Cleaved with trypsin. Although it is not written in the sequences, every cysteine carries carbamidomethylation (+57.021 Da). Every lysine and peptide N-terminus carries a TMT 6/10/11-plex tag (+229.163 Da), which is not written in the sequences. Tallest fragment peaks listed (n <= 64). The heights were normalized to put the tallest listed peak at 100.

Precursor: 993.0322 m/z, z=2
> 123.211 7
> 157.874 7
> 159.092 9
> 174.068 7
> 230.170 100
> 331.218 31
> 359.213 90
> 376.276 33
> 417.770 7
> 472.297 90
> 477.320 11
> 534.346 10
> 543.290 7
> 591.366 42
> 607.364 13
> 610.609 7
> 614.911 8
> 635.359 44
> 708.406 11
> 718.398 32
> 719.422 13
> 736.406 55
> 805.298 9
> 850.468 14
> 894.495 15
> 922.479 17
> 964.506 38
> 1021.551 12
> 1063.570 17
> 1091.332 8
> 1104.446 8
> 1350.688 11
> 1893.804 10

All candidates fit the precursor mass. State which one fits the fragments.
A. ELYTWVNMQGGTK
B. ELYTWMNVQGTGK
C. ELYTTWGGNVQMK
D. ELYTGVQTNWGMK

Result: A, ELYTWVNMQGGTK. For the b and y ions, the match counts are 15 for A, 11 for B, 6 for C and 6 for D.

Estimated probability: 99%
Peak identities:
159.092 → Imm-W
230.170 → intact tag
331.218 → a1
359.213 → b1
376.276 → y1
472.297 → b2
477.320 → y2
534.346 → y3
591.366 → y4
607.364 → a3
635.359 → b3
708.406 → a4
718.398 → b4-H2O
719.422 → y5
736.406 → b4
850.468 → y6
894.495 → a5
922.479 → b5
964.506 → y7
1021.551 → b6
1063.570 → y8
1350.688 → y10